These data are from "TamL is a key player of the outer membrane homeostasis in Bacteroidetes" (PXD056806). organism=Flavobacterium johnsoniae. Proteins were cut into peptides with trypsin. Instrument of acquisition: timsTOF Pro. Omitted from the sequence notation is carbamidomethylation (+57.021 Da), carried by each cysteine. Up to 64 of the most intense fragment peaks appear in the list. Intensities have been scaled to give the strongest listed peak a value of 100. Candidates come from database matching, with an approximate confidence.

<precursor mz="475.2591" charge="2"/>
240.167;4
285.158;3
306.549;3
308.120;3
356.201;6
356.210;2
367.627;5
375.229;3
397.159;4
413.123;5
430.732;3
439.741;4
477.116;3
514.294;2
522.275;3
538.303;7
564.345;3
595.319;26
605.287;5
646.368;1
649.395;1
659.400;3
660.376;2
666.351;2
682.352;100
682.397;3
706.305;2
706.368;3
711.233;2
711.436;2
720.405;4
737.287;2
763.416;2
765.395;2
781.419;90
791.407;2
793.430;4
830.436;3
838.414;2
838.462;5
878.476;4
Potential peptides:
1. APVSGYISR | 99%
Modified residues: none
Calculated mass: 948.5029 Da
Explained intensity: 72%
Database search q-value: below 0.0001
Order taken from the database: Y6-R9
Ions assigned: a3 at 240.167; y8-H2O²⁺ at 430.732; y8²⁺ at 439.741; y4 at 538.303; y5 at 595.319; y6 at 682.352; y7-H2O at 763.416; y7 at 781.419; y8 at 878.476